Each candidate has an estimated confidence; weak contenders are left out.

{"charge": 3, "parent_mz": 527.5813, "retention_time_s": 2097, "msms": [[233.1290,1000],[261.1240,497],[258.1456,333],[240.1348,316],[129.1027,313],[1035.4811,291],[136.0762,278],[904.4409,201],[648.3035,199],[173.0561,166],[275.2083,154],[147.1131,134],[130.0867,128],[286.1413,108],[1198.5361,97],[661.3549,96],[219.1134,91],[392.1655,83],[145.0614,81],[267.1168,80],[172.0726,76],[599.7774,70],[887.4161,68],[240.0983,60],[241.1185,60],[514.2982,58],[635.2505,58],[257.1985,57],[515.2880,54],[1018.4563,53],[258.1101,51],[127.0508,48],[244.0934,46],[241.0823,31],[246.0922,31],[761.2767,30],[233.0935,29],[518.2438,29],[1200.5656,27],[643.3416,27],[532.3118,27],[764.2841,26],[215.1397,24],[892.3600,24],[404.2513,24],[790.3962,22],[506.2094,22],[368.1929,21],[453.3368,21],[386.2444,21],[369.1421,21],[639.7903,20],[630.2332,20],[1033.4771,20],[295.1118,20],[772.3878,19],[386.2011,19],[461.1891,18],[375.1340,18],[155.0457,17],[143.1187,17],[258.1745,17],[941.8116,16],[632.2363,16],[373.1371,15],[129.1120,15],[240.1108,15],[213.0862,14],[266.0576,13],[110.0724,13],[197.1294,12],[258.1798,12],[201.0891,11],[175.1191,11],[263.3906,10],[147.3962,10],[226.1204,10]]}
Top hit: N(+0.98)GIPYMNEEQEKK
How sure: secure
Modified residues: deamidation on N1
Chemical formula: C67H105N17O25S
Matched intensity: 82%
Measured neutral mass: 1579.722 Da
Annotation: y(1)-H2O 129.1027, y(1)-NH3 130.0867, Imm-Y 136.0762, a(2) 145.0614, y(1) 147.1131, b(2)-H2O 155.0457, b(2) 173.0561, internal PY-CO 233.1290, internal EQ-H2O 240.0983, internal NE 244.0934, internal MN 246.0922, y(2)-H2O 257.1985, internal EQ 258.1101, a(3) 258.1456, y(2)-NH3 258.1798, internal PY 261.1240, internal YM-CO 267.1168, y(2) 275.2083, b(3) 286.1413, internal YM 295.1118, internal NEE 373.1371, internal MNE 375.1340, y(3)-H2O 386.2444, internal PYM 392.1655, y(3) 404.2513, internal PYMN 506.2094, y(4)-H2O 514.2982, y(4)-NH3 515.2880, y(8)++ 518.2438, y(4) 532.3118, y(9)++ 599.7774, internal PYMNE 635.2505, y(10)-NH3++ 639.7903, y(5)-H2O 643.3416, y(10)++ 648.3035, y(5) 661.3549, y(6)-H2O 772.3878, y(6) 790.3962, y(7)-NH3 887.4161, y(7) 904.4409, y(8)-NH3 1018.4563, y(8) 1035.4811, y(9) 1198.5361

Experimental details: Derived from Homo sapiens. Peptides were generated by digestion with trypsin. These are HCD spectra.